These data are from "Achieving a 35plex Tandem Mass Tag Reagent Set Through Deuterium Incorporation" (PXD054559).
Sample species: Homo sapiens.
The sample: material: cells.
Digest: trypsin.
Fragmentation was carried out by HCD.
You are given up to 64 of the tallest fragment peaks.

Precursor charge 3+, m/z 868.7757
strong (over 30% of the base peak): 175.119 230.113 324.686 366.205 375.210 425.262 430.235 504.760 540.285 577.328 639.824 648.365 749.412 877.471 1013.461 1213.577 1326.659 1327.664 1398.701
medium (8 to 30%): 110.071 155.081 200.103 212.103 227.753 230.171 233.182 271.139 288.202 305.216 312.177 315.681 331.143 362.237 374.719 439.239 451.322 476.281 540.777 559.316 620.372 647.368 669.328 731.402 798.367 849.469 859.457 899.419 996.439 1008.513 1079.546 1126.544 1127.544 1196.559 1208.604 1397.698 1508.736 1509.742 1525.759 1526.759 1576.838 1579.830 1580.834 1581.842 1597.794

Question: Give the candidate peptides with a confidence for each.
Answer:
1. [TMTpro]-GNTATQMAQALSLNTEEDIHR (prob. 0.99)

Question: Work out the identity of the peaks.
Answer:
110.071 immonium H
175.119 y1
200.103 internal AQ
212.103 internal TQ-H2O
230.113 internal TQ
271.139 internal AQA
305.216 whole tag
312.177 y2
331.143 internal QMA
362.237 b1
425.262 y3
476.281 b2
540.285 y4
559.316 b3-H2O
577.328 b3
620.372 a4
648.365 b4
669.328 y5
731.402 b5-H2O
749.412 b5
798.367 y6
849.469 a6
859.457 b6-H2O
877.471 b6
899.419 y7
996.439 y8-NH3
1008.513 b7
1013.461 y8
1079.546 b8
1126.544 y9
1127.544 y9 M+1
1196.559 y10-NH3
1213.577 y10
1326.659 y11
1327.664 y11 M+1
1397.698 y12
1398.701 y12 M+1
1508.736 y13-NH3
1509.742 y13-NH3 M+1
1525.759 y13
1526.759 y13 M+1

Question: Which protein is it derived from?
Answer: Serpin B9 (SERPINB9, P50453), residues 48 to 68.

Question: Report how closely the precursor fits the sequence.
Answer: Calculated m/z 868.7717 implies an error of +4.5 ppm.

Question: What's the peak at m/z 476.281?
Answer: m/z 476.281 is b2: the first 2 residues (GN), charge 1+.

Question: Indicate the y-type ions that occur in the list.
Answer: y1, y2, y3, y4, y5, y6, y7, y8, y9, y10, y11, y12 and y13.